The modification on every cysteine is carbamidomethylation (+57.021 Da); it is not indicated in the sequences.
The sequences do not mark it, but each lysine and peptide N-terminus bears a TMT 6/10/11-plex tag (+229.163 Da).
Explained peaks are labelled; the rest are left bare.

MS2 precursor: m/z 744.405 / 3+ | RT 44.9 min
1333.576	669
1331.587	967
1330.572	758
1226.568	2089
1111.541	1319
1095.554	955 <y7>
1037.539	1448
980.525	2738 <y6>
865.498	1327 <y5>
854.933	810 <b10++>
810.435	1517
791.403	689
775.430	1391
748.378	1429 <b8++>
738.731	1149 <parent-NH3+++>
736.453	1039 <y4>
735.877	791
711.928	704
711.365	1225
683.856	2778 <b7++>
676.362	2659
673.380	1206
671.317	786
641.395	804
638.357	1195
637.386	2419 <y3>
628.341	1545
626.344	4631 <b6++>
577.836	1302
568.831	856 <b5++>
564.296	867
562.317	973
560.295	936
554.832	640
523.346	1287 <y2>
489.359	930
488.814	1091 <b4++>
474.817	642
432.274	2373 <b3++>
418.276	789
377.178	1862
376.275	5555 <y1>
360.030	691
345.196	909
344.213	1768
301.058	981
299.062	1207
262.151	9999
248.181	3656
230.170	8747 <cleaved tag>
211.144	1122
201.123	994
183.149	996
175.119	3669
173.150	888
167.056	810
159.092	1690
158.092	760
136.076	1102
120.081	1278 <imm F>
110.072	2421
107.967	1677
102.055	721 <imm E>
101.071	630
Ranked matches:
  KFELCN[+0.9840]DEVNFK 0.99
Chemical formula: C92[13C]12H162N19[15N]3O29S | Share of listed intensity explained: 38% | Cleavages seen: 9 of 11 | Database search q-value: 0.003

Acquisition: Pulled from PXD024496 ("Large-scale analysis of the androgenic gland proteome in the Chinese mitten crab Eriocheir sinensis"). The biological source of the sample is Eriocheir sinensis. Proteins were cut into peptides with trypsin. Acquisition details: instrument Q Exactive HF, fragmentation HCD.